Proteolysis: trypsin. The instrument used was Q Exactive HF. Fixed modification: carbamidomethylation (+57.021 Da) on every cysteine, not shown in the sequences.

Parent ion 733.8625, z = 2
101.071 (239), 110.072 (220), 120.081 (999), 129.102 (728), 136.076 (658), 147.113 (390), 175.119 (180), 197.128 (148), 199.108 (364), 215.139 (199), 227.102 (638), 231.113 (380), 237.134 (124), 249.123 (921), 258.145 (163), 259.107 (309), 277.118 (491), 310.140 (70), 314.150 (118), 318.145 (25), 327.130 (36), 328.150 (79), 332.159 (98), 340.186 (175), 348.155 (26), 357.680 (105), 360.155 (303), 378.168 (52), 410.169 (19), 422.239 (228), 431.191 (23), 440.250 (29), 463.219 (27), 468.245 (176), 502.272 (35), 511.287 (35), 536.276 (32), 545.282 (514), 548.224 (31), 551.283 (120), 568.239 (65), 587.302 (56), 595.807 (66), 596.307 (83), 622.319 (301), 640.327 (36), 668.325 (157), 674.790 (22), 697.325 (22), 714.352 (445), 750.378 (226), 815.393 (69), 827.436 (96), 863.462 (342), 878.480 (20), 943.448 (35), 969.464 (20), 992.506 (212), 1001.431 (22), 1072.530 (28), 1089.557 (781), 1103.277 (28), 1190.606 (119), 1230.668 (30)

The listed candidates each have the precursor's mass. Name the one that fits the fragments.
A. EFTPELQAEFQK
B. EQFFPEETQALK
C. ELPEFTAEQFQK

A, sequence EFTPELQAEFQK. Count the b and y ions that match: 13 for A, 1 for B and 4 for C.

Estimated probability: 99%
Identified fragments: {"147.113": "y1", "422.239": "y3", "551.283": "y4", "622.319": "y5", "750.378": "y6", "863.462": "y7", "992.506": "y8", "1089.557": "y9", "545.282": "y9++", "1190.606": "y10", "595.807": "y10++", "277.118": "b2", "378.168": "b3", "129.102": "y1-H2O", "258.145": "y2-NH3", "1072.530": "y9-NH3", "536.276": "y9-H2O++", "259.107": "b2-H2O", "360.155": "b3-H2O", "249.123": "a2", "199.108": "TP internal", "227.102": "PE internal", "310.140": "TPE-H2O internal", "328.150": "TPE internal", "340.186": "PEL internal", "348.155": "AEF internal", "468.245": "PELQ internal", "668.325": "PELQAE internal", "101.071": "immonium Q", "120.081": "immonium F", "596.307": "y10++ isotope"}